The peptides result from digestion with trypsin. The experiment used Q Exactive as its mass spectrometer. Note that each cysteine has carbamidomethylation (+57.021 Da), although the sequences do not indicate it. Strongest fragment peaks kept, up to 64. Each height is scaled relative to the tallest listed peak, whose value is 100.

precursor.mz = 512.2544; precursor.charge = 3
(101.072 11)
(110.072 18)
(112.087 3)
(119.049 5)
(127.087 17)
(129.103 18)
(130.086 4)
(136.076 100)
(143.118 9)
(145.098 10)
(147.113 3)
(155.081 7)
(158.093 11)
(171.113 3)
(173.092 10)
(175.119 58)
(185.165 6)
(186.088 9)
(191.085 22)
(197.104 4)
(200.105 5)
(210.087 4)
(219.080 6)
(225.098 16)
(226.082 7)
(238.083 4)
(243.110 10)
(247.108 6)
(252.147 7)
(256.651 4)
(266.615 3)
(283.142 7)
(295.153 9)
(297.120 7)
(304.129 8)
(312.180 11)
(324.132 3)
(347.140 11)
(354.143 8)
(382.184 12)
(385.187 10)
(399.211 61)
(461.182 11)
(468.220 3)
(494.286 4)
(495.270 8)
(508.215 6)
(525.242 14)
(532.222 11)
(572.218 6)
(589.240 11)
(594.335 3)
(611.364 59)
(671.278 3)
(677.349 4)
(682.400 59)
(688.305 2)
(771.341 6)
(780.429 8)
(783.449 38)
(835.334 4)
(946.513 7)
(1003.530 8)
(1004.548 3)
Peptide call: M(ox)AQNAGYTAVISHR
Reliability: 0.99
Could also be: none close
Formula: C64H103N21O21S | Precursor error: +3.6 ppm | Share of listed intensity explained: 83% | Bonds covered: 12 of 13 | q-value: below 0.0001
Matched peaks:
y1 175.119
y2 312.180
y3 399.211
y4++ 256.651
y5 611.364
y6 682.400
y7 783.449
y8 946.513
y9 1003.530
b2 219.080
b3 347.140
b4 461.182
b5 532.222
b6 589.240
y1-NH3 158.093
y2-NH3 295.153
y3-NH3 382.184
y4-H2O 494.286
y4-NH3 495.270
y5-NH3 594.335
b2-CH4SO 155.081
b3-CH4SO 283.142
b5-CH4SO 468.220
b6-CH4SO 525.242
b6-NH3 572.218
b7-CH4SO 688.305
b8-H2O 835.334
a2 191.085
int. AV-CO 143.118
int. TA-CO 145.098
int. AV 171.113
int. TA 173.092
int. NA 186.088
int. SH-CO 197.104
int. AQ 200.105
int. SH 225.098
int. QN 243.110
int. AQNA 385.187
Imm-Q 101.072
Imm-H 110.072
Imm-R-NH3 112.087
Imm-Y 136.076